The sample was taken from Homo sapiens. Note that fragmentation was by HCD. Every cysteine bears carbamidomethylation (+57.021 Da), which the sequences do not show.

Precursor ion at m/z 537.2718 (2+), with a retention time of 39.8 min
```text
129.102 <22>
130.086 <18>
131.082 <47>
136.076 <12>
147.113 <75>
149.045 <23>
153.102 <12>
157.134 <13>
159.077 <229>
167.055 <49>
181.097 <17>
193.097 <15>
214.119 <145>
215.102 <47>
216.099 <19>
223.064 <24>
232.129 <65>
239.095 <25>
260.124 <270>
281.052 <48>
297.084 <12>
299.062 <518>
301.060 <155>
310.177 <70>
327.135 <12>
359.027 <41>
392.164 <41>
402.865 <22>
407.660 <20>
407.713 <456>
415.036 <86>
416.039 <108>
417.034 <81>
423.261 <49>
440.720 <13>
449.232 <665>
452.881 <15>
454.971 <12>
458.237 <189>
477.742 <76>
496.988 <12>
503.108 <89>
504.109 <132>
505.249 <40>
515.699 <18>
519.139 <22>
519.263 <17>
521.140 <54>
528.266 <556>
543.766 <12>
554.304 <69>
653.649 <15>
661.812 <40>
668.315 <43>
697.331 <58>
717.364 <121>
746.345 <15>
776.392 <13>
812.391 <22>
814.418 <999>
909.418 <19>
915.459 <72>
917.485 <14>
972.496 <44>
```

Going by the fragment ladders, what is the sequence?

Taking the precursor at m/z 537.2718 with its charge of 2+, we get a neutral mass of 1072.529 Da.

For the y series, read from the C-terminus and start from water plus a proton (19.018):
y1 147.113: +128.095 = K
y2 310.177: +163.064 = Y
y3 423.261: +113.084 = L/I
y4 554.304: +131.043 = M
y5 717.364: +163.060 = Y
y6 814.418: +97.054 = P
y7 915.459: +101.041 = T
y8 972.496: +57.037 = G
What remains between the final y ion and the whole peptide (MH+)? 101.04 = T

Series: b; read from: N-terminus; start: a proton (1.007):
b2 159.077: +158.070 = a gap that may be A + S, or G + T (this step gives no order)
b3 260.124: +101.047 = T

TGTPYMLYK, calculated mass 1072.526 Da, is the peptide that was matched. The mass differences alone cannot distinguish L from I.

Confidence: 99%
Fragment annotation: {"y1-H2O": 129.102, "y1-NH3": 130.086, "a2": 131.082, "imm. Y": 136.076, "y1": 147.113, "b2": 159.077, "a3": 232.129, "b3": 260.124, "y2": 310.177, "int(PYM)": 392.164, "y6²⁺": 407.713, "y3": 423.261, "y7-H2O²⁺": 449.232, "y7²⁺": 458.237, "y8-H2O²⁺": 477.742, "int(PYML)": 505.249, "parent-H2O²⁺": 528.266, "y4": 554.304, "int(PYMLY)": 668.315, "y5": 717.364, "y6": 814.418, "b8-H2O": 909.418, "y7": 915.459, "y8": 972.496}